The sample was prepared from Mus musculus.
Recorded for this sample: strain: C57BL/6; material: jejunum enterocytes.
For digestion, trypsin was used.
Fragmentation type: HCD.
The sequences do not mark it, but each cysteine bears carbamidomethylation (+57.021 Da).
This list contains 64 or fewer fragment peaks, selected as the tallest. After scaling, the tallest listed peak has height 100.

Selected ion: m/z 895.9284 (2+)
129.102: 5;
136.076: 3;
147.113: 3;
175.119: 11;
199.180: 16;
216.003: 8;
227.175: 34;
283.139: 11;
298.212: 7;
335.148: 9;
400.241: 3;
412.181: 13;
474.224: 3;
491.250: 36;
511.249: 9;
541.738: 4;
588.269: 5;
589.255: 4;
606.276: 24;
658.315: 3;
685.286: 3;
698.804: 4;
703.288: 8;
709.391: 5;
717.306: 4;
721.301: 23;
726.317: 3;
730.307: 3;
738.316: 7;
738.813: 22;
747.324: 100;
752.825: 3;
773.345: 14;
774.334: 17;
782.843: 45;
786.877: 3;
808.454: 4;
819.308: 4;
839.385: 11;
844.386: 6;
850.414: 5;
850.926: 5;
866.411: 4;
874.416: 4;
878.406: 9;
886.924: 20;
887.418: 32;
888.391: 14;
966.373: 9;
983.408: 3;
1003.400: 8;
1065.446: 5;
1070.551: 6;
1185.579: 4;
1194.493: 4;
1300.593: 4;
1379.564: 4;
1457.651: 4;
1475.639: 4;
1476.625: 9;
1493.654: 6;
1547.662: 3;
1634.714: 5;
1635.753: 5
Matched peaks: 175.119 (y1), 335.148 (y2), 491.250 (y3), 606.276 (y4), 721.301 (y5), 983.408 (y7), 541.738 (y8^2), 698.804 (y11^2), 1493.654 (y12), 747.324 (y12^2), 782.843 (y13^2), 839.385 (y14^2), 227.175 (b2), 298.212 (b3), 709.391 (b7), 808.454 (b8), 1070.551 (b10), 1185.579 (b11), 1300.593 (b12), 474.224 (y3-NH3), 588.269 (y4-H2O), 589.255 (y4-NH3), 703.288 (y5-H2O), 819.308 (y6-NH3), 966.373 (y7-NH3), 1065.446 (y8-NH3), 1194.493 (y9-NH3), 1379.564 (y11-NH3), 1475.639 (y12-H2O), 1476.625 (y12-NH3), 738.316 (y12-H2O^2), 738.813 (y12-NH3^2), 1547.662 (y13-NH3), 774.334 (y13-NH3^2), 199.180 (a2), 886.924 (p-H2O^2), 887.418 (p-NH3^2), 283.139 (internal-PGQ), 412.181 (internal-PGQE), 511.249 (internal-PGQEV), 658.315 (internal-PGQEVF)
Proposed sequence: LLAPGQEVFDDDRCR (0.99)
Theoretical neutral mass: 1789.8417 Da; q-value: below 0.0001